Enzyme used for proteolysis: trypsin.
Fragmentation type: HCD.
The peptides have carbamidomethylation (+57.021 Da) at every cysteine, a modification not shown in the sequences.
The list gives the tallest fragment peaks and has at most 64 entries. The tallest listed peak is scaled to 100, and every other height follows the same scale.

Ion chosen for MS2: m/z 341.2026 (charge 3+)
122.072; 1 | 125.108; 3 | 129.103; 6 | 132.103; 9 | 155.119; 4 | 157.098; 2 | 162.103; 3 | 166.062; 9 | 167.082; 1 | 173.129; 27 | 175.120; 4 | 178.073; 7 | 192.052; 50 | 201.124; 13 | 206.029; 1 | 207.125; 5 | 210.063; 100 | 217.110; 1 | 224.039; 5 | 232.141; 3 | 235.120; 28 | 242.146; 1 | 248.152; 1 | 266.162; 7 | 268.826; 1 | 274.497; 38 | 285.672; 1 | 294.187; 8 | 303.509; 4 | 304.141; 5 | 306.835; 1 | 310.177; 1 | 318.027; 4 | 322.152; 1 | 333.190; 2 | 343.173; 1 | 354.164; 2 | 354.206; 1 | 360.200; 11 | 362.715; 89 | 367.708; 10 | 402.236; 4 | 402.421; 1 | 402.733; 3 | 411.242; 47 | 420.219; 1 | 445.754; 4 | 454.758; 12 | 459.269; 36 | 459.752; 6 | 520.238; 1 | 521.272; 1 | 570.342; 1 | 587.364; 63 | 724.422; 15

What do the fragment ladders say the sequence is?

Charge 3+ and m/z 341.2026 put the neutral mass of the precursor at 1020.586 Da.

Reading the y ions from the C-terminus, with water plus a proton (19.018) as the start:
y1 175.120: +156.102 = R
y2 232.141: +57.021 = G
y3 360.200: +128.059 = Q
y4 459.269: +99.069 = V
y5 587.364: +128.095 = K
y6 724.422: +137.058 = H
Whole peptide (MH+) minus the last y ion: 297.17 = a stretch that the mass alone does not identify

Result: <gap 297.17>HKVQGR, incomplete where a mass is shown.

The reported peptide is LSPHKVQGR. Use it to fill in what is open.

LSP accounts for the 297.17 gap (calc. 297.169).
The peptide's calculated mass is 1020.583 Da.

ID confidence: confident
Labelled peaks: 362.715 (y6(2+)), 587.364 (y5), 411.242 (y7(2+)), 274.497 (y7(3+)), 459.269 (y4), 235.120 (internal-PH), 173.129 (a2), 724.422 (y6), 201.124 (b2), 454.758 (y8(2+)), 360.200 (y3), 294.187 (y5(2+)), 266.162 (internal-HK), 207.125 (internal-PH-CO), 304.141 (internal-SPH-H2O), 175.120 (y1), 303.509 (y8(3+)), 445.754 (y8-H2O(2+)), 232.141 (y2), 402.733 (y7-NH3(2+)), 343.173 (y3-NH3), 570.342 (y5-NH3), 354.206 (y6-NH3(2+)), 242.146 (y6(3+)), 322.152 (internal-SPH), 285.672 (y5-NH3(2+))